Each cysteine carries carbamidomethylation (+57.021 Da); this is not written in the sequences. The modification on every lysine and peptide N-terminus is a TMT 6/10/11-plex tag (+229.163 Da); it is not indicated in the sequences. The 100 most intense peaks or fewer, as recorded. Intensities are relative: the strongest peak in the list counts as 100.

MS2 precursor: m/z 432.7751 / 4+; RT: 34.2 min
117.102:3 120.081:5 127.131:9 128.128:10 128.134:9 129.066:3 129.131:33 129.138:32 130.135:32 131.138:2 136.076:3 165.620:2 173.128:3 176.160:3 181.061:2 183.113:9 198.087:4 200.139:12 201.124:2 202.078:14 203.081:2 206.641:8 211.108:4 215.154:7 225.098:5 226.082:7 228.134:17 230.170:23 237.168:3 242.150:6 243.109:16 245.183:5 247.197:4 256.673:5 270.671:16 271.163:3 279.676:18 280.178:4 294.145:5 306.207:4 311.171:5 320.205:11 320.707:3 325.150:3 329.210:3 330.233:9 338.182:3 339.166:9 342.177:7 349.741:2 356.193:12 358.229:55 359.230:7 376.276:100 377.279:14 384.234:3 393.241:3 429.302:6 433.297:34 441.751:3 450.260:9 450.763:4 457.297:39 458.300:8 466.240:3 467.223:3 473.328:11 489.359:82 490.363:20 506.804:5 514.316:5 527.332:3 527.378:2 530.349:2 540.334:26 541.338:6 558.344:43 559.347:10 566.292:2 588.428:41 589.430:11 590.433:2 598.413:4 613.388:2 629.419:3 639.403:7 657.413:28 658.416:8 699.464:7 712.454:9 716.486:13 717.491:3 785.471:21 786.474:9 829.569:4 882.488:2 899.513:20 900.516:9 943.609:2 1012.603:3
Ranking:
- QVTVQNLQVLK - almost certain, 99%
Modifications: only the fixed ones
Theoretical neutral mass: 1727.0711 Da
Explained intensity: 76%
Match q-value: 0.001
Residues whose order the peaks leave open: none
What each peak is:
  127.131 tag reporter
  128.128 tag reporter
  128.134 tag reporter
  129.131 tag reporter
  129.138 tag reporter
  130.135 tag reporter
  131.138 tag reporter
  173.128 VT-CO internal
  183.113 VT-H2O internal
  200.139 VQ-CO internal
  201.124 VT internal
  228.134 VQ internal
  230.170 intact tag
  242.150 LQ internal
  243.109 QN internal
  245.183 y2++
  330.233 a1
  342.177 VQN internal
  356.193 QNL internal
  358.229 b1
  359.230 b1 isotope
  376.276 y1
  377.279 y1 isotope
  429.302 a2
  457.297 b2
  458.300 b2 isotope
  489.359 y2
  490.363 y2 isotope
  530.349 a3
  540.334 b3-H2O
  541.338 b3-H2O isotope
  558.344 b3
  559.347 b3 isotope
  588.428 y3
  589.430 y3 isotope
  590.433 y3 2nd isotope
  629.419 a4
  639.403 b4-H2O
  657.413 b4
  658.416 b4 isotope
  699.464 y4-NH3
  716.486 y4
  717.491 y4 isotope
  785.471 b5
  786.474 b5 isotope
  829.569 y5
  882.488 b6-NH3
  899.513 b6
  900.516 b6 isotope
  943.609 y6
  1012.603 b7

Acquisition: The sample was taken from Chryseobacterium sp. P567. Sample details: strain: WX1; material: cells; time: 24 h; medium: doxycycline degradation medium. Cleavage enzyme: trypsin. Acquisition details: instrument Orbitrap Exploris 480, fragmentation HCD.